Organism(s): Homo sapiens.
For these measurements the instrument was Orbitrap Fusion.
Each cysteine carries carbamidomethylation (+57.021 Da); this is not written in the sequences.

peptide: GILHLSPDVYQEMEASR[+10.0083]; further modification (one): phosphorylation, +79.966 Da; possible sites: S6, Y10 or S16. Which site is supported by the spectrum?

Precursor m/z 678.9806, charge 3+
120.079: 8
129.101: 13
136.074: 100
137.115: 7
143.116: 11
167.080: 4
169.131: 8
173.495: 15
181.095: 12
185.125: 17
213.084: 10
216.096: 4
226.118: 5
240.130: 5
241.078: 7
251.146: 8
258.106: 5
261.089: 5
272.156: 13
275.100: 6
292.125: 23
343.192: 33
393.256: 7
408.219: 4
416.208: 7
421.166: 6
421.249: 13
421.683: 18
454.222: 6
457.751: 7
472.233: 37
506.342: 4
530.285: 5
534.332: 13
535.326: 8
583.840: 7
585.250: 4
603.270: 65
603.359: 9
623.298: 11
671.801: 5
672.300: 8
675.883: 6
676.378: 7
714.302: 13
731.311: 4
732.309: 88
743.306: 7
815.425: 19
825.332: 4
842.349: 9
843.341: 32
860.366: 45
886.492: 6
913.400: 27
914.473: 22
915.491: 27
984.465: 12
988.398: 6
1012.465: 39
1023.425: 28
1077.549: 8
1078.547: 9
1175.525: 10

The site that agrees with b8 at 913.400, b9 at 1012.465 and y8 at 1023.425 is S6 and not Y10. There is a fit between y5 at 603.270, y6 at 732.309 and y7 at 860.366 and S6, and none between y5 at 603.270, y6 at 732.309 and y7 at 860.366 and S16. The site turns out to be S6: GILHLS[+79.9663]PDVYQEMEASR[+10.0083].

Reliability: 0.99
Annotation:
136.07 → immonium Y
143.12 → a2
185.13 → y1
213.08 → int. PD
251.15 → int. LH
258.11 → int. QE
261.09 → int. EM
272.16 → y2
292.13 → int. YQ
343.19 → y3
393.26 → a4
408.22 → b8-H3PO4++
421.17 → int. YQE
421.25 → b4
421.68 → y7-H2O++
454.22 → y4-H2O
457.75 → b9-H3PO4++
472.23 → y4
506.34 → a5
534.33 → b5
585.25 → y5-H2O
603.27 → y5
603.36 → b6-H3PO4
714.30 → y6-H2O
732.31 → y6
815.43 → b8-H3PO4
842.35 → y7-H2O
843.34 → y7-NH3
860.37 → y7
913.40 → b8
984.47 → a9
1012.47 → b9
1023.43 → y8
1077.55 → b10-H3PO4
1078.55 → b10-H3PO4 iso1
1175.53 → b10